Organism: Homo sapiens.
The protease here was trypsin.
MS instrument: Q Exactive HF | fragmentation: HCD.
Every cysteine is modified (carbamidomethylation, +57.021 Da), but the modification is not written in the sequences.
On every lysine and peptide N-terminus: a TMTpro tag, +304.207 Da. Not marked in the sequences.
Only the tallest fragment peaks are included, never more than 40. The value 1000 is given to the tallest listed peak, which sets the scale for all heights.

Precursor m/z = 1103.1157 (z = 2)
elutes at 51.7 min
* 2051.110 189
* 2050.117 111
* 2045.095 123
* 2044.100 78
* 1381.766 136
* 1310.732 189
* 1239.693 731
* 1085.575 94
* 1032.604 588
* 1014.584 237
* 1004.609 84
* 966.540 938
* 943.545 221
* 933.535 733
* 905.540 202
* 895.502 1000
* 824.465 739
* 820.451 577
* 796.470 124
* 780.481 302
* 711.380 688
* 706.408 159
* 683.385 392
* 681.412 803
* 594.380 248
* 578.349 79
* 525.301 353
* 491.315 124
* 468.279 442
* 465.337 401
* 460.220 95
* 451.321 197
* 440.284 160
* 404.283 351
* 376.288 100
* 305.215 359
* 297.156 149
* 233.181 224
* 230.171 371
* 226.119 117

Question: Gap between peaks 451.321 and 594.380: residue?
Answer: They sit 143.059 apart, and that matches glutamate (E) with methylation (residue mass 143.058).

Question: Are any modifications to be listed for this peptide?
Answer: Yes. Modification entry: methylation on E13.

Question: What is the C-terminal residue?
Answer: K, that is, lysine.

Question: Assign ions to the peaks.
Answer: 226.119 [int PQ]; 297.156 [int APQ]; 305.215 [intact tag]; 440.284 [a1]; 451.321 [y1]; 460.220 [int PQAY]; 468.279 [b1]; 525.301 [b2]; 594.380 [y2]; 681.412 [y3]; 683.385 [a3]; 711.380 [b3]; 780.481 [y4]; 796.470 [a4]; 824.465 [b4]; 895.502 [b5]; 943.545 [y5]; 966.540 [b6]; 1014.584 [y6]; 1239.693 [y8]; 1310.732 [y9]; 1381.766 [y10]

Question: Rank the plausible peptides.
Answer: YGWLAAPQAYVSE[Methyl]K 90%